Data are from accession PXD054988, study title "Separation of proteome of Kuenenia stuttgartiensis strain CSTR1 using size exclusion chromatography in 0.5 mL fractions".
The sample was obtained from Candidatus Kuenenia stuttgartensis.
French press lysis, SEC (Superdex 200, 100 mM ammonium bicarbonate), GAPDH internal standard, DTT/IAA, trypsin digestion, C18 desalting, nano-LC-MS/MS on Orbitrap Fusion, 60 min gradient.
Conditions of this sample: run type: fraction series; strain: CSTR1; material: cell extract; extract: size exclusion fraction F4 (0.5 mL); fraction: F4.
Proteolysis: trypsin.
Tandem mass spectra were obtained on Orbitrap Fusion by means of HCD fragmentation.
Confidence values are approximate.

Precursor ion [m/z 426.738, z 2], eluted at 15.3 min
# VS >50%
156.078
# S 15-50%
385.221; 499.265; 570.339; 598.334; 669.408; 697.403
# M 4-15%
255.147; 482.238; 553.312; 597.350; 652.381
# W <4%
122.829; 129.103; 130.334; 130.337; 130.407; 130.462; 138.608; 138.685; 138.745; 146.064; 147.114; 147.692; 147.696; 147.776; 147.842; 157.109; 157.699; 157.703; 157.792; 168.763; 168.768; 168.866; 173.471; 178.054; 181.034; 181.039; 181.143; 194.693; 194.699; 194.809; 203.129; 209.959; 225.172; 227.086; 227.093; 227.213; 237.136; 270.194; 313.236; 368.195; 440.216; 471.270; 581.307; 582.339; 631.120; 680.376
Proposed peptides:
- RLDNVVH: 98%
Calculated mass: 851.4613 Da
Matched intensity: 84%
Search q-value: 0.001
Source protein: Small ribosomal subunit protein uS4 (rpsD, A0A2C9CID0)
Observed mass: 851.461 Da
Peptide ends: one end was not made by the enzyme
Order not shown by the fragments: R1-L2
Fragment annotation: 156.078 -> y1+ | 237.136 -> y2-H2O+ | 255.147 -> y2+ | 270.194 -> b2+ | 368.195 -> b3-NH3+ | 385.221 -> b3+ | 471.270 -> a4+ | 482.238 -> b4-NH3+ | 499.265 -> b4+ | 570.339 -> a5+ | 581.307 -> b5-NH3+ | 598.334 -> b5+ | 669.408 -> a6+ | 680.376 -> b6-NH3+ | 697.403 -> b6+